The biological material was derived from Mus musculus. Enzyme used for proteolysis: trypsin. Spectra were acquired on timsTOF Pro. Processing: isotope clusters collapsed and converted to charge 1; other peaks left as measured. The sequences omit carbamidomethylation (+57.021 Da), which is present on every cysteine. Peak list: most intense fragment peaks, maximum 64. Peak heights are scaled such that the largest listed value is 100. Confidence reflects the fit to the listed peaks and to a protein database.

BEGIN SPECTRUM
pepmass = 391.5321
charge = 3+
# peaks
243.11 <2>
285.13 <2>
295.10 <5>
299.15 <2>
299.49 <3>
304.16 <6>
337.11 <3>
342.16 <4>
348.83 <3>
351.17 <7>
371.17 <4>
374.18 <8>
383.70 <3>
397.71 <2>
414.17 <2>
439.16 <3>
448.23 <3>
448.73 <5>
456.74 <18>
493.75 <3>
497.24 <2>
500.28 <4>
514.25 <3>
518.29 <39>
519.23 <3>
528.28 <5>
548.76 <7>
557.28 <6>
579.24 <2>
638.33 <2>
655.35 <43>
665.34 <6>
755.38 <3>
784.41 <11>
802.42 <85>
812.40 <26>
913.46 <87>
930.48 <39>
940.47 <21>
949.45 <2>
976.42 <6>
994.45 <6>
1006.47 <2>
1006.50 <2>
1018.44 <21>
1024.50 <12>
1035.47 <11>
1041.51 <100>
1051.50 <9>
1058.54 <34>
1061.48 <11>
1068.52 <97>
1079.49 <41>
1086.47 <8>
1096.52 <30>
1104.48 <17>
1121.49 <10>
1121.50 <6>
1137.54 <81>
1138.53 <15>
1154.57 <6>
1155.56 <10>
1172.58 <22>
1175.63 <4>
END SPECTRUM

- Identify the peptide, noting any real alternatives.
  1) NQQFHK(+86.04)ER	highly likely

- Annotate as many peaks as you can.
  243.11 b2, 285.13 int FH, 304.16 y2, 371.17 b3, 456.74 y6-H2O++, 500.28 y3-H2O, 518.29 y3, 638.33 y4-NH3, 655.35 y4, 784.41 y5-H2O, 802.42 y5, 913.46 y6-NH3, 930.48 y6, 1041.51 y7-NH3, 1058.54 y7, 1172.58 precursor

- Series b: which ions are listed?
  b2 and b3.